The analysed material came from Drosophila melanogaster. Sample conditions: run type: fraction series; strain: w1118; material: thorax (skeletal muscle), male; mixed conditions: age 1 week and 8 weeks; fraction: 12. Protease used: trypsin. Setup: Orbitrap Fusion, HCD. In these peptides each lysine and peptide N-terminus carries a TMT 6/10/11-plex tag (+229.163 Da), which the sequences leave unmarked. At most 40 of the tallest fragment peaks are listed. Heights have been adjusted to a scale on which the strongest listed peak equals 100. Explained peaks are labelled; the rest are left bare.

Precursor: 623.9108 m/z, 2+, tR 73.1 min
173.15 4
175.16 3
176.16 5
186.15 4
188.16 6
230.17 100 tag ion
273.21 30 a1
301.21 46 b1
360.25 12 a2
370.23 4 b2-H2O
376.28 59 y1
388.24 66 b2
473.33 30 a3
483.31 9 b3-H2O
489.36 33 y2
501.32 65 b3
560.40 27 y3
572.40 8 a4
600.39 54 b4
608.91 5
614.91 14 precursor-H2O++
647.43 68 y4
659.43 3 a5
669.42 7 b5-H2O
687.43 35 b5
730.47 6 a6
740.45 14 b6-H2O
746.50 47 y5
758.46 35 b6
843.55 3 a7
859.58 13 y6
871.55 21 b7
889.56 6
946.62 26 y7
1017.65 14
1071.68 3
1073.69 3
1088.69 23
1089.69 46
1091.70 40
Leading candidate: ASIVSALK
Probability correct: 99%
Other possibilities: -
Elemental formula: C51[13C]8H105N11[15N]2O15 | Monoisotopic mass: 1245.8062 Da | Intensity explained: 84% | Order taken from the database: none